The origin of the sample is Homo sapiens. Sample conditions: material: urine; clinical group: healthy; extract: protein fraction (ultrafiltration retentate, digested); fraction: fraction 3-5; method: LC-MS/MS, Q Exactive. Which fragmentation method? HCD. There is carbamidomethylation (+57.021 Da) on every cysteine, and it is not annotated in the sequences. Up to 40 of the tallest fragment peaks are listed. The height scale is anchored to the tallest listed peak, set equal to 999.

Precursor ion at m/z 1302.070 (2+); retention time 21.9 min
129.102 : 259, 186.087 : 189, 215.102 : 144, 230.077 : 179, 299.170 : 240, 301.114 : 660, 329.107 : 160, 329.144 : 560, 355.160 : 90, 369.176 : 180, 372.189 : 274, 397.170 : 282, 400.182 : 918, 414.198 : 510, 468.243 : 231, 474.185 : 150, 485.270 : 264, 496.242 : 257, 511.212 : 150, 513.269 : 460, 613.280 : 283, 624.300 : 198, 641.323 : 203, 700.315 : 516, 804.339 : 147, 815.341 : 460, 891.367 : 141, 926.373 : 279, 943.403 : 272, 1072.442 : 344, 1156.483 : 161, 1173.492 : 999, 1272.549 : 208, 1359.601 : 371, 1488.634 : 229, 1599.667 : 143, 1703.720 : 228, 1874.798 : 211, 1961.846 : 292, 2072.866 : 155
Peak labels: {"y10": 1173.492, "b4": 400.182, "internal-DNA": 301.114, "b3": 329.144, "y6": 700.315, "internal-DNAL": 414.198, "y7": 815.341, "b5": 513.269, "y12": 1359.601, "y9": 1072.442, "y18": 1961.846, "y5": 613.280, "y8-NH3": 926.373, "a4": 372.189, "y8": 943.403, "a5": 485.270, "b5-NH3": 496.242, "internal-NAL": 299.170, "y13": 1488.634, "y15": 1703.720, "y17": 1874.798, "y11": 1272.549, "b6": 641.323, "b6-NH3": 624.300, "internal-NA": 186.087, "internal-DN": 230.077, "y10-NH3": 1156.483, "y19-NH3": 2072.866, "internal-TEQD": 474.185, "b2": 215.102, "y14-NH3": 1599.667}
Plausible peptides: {"VDNALQSGNSQESVTEQDSKDSTY isolated at M+1": 0.90}
PTMs: none
Backbone bonds with an ion: 16 of 23
Order not fixed by the main ion series: V1-D2, G8-N9, S10-Q11, K20-Y24